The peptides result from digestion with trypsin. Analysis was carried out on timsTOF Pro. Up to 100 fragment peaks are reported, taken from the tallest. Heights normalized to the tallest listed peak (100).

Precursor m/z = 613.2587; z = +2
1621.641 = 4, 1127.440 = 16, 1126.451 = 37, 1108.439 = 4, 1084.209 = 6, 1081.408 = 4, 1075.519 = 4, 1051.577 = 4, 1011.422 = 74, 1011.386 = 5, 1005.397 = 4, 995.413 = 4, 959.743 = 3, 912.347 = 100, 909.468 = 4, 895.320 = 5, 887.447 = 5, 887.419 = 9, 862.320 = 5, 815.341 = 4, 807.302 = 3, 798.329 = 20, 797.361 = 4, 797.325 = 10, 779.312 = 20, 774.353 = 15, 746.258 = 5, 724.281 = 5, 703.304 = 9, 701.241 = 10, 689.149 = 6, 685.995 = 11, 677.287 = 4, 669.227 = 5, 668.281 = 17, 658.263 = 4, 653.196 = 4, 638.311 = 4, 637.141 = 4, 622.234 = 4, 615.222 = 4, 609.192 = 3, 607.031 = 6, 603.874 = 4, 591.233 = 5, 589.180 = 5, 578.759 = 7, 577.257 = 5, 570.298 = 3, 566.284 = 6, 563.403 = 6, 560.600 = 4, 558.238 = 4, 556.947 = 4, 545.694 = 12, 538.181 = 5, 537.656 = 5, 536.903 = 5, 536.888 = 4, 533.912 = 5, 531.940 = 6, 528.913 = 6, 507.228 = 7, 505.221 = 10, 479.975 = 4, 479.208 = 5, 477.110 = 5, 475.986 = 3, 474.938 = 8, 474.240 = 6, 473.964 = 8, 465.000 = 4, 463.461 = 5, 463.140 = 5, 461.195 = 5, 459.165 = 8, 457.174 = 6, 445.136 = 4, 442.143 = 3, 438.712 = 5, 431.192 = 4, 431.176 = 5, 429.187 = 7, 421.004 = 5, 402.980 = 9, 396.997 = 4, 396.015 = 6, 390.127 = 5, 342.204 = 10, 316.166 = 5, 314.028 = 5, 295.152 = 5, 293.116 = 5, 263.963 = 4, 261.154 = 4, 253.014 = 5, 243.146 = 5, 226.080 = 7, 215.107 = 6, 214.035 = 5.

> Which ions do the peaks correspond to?
y7 (912.347) | y8 (1011.422) | y9 (1126.451) | y6-H2O (779.312) | y5 (668.281) | y4 (505.221) | y6 (797.325) | y2-H2O (243.146) | y7-NH3 (895.320) | b5 (558.238) | y2 (261.154) | y9-H2O (1108.439)

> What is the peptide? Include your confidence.
VDVDEYDENK, confident, 99%